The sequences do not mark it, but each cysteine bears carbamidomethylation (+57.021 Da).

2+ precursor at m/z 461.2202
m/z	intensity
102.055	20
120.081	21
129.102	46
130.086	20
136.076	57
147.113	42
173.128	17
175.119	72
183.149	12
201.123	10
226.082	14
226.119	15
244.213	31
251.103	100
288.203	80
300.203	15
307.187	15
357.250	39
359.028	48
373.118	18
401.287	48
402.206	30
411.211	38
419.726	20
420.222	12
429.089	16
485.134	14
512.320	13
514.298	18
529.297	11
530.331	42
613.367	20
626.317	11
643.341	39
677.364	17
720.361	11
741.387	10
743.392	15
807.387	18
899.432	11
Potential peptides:
#1 DYNGDPIK, 0.99
PTMs: none
Chemical formula: C40H60N10O15
Calculated monoisotopic mass: 920.4240 Da
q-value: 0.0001
Protein match: Actin binding protein, putative (EHI_104390, C4LZ50)
Precursor neutral mass: 920.426 Da
Order not shown by the fragments: D1-Y2, G4-D5, P6-I7
Peak identities:
y1-H2O 129.102
y1-NH3 130.086
Imm-Y 136.076
y1 147.113
a2 251.103
y3 357.250
y5 529.297
y6-NH3 626.317
y6 643.341

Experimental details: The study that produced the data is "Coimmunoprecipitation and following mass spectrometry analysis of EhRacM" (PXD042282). This sample is of Entamoeba histolytica HM-1:IMSS origin. Peptides were generated by digestion with trypsin. Note that the instrument was Orbitrap Fusion Lumos.